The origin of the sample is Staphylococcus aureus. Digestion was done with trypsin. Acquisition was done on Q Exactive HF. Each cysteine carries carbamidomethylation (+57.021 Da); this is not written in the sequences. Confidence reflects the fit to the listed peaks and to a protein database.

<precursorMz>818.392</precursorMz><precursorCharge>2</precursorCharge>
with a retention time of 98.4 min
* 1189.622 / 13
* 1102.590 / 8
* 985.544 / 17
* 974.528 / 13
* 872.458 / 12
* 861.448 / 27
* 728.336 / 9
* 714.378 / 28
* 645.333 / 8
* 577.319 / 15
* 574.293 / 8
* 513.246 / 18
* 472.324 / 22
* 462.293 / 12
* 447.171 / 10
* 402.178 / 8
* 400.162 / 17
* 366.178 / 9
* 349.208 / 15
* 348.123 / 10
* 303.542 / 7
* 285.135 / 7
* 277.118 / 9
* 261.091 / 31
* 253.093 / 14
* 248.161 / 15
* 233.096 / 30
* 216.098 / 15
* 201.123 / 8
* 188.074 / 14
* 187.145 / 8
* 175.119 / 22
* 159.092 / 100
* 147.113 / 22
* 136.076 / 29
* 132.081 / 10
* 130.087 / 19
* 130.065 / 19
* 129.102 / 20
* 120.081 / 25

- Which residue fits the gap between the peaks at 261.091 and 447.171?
  The spacing of 186.080 matches tryptophan (W), whose residue mass is 186.079.

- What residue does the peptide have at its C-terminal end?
  Lysine, i.e. K.

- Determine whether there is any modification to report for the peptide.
  Modifications to report: none.

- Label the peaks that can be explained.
  * 147.113 = y1
* 248.161 = y2
* 349.208 = y3
* 462.293 = y4
* 577.319 = y5
* 714.378 = y6
* 861.448 = y7
* 974.528 = y8
* 1102.590 = y9
* 1189.622 = y10
* 261.091 = b2
* 447.171 = b3
* 129.102 = y1-H2O
* 130.087 = y1-NH3
* 233.096 = a2
* 216.098 = internal SQ
* 253.093 = internal HD
* 285.135 = internal FH
* 366.178 = internal HDI
* 400.162 = internal FHD
* 402.178 = internal WSQ
* 513.246 = internal IFHD
* 120.081 = imm F
* 159.092 = imm W

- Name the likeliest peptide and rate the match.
  MEWSQIFHDITTK
Match confidence: 0.99

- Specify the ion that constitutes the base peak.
  m/z 159.092: imm W, the immonium ion of tryptophan.

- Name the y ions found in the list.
  y1, y2, y3, y4, y5, y6, y7, y8, y9 and y10.